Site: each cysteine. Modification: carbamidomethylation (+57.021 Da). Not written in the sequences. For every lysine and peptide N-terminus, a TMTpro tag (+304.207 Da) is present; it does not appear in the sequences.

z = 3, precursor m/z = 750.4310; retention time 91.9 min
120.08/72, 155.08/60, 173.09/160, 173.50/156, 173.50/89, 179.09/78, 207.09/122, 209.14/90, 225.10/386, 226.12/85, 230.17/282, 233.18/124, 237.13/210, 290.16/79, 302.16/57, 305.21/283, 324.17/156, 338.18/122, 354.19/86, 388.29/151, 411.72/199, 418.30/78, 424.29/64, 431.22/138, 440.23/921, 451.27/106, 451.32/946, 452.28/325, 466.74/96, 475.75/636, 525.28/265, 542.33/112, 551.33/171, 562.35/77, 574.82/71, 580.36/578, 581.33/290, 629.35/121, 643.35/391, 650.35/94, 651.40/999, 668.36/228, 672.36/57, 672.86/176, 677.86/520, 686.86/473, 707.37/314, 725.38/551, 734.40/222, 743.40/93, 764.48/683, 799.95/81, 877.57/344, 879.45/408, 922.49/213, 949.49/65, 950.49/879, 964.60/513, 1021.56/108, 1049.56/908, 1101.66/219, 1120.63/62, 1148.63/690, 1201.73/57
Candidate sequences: {"FESGPGAVVHSLLAEK": 0.99}
Precursor error: -0.0 ppm; Bond coverage: 14 of 15; Protein's organism: Rattus norvegicus; Measured neutral mass: 2248.271 Da; Order not fixed by the main ion series: P5-G6
Explained peaks: {"651.40": "y_3", "451.32": "y_1", "1049.56": "b_8", "950.49": "b_7", "1148.63": "b_9", "764.48": "y_4", "580.36": "y_2", "725.38": "b_4", "677.86": "b_11-H2O(2+)", "964.60": "y_6", "686.86": "b_11(2+)", "879.45": "b_6", "643.35": "b_10(2+)", "225.10": "int. HS", "877.57": "y_5", "452.28": "b_1", "707.37": "b_4-H2O", "581.33": "b_2", "305.21": "whole tag", "668.36": "b_3", "734.40": "b_12-H2O(2+)", "1101.66": "y_7", "922.49": "a_7", "237.13": "int. VH", "551.33": "y_7(2+)", "324.17": "int. VHS", "338.18": "int. HSL", "207.09": "int. HS-H2O", "542.33": "y_7-H2O(2+)", "1021.56": "a_8", "451.27": "int. HSLL", "650.35": "b_3-H2O", "743.40": "b_12(2+)", "209.14": "int. VH-CO", "226.12": "int. PGA", "799.95": "b_13(2+)", "562.35": "y_2-H2O", "120.08": "Imm-F", "424.29": "a_1", "1120.63": "a_9", "155.08": "int. GP"}

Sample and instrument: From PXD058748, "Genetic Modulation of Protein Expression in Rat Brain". Species of origin: Rattus norvegicus. Experimental condition: material: whole brain. The digesting enzyme was trypsin. Spectra from Orbitrap Fusion, fragmentation method HCD.